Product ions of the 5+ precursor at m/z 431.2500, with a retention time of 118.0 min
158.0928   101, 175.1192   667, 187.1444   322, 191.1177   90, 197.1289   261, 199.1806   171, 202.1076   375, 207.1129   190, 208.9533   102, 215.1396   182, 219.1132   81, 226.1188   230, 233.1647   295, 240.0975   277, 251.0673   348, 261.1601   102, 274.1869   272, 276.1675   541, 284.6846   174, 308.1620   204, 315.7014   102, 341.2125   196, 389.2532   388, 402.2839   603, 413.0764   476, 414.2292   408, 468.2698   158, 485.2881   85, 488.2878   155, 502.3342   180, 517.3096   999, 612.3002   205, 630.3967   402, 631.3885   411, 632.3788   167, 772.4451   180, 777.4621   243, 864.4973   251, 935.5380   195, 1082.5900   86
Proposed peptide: EQIKTLNNKFASFIDKVR with an M+1 precursor (85%)
Share of listed intensity explained: 56%; Backbone bonds with an ion: 10 of 17; Precursor neutral mass: 2151.214 Da (M+1 peak); Stretches of unproven order: E1-N7, N8-K9
Annotation: {"158.0928": "y(1)-NH3", "175.1192": "y(1)", "187.1444": "int. TL-CO", "191.1177": "int. FA-CO", "197.1289": "int. TL-H2O", "215.1396": "int. TL", "219.1132": "int. FA", "233.1647": "int. FI-CO", "240.0975": "b(2)-H2O", "261.1601": "int. FI", "274.1869": "y(2)", "315.7014": "y(5)++", "402.2839": "y(3)", "414.2292": "b(7)++", "468.2698": "y(8)++", "517.3096": "y(4)", "630.3967": "y(5)", "777.4621": "y(6)", "864.4973": "y(7)", "935.5380": "y(8)", "1082.5900": "y(9)"}

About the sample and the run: Sample: Homo sapiens. The sample: material: colon mucosa biopsy (sigmoid); clinical group: ulcerative colitis (non-inflamed tissue); method: nanoLC C18, Q Exactive Plus, positive DDA, label-free. Enzyme used for proteolysis: trypsin. Fragmentation mode: HCD.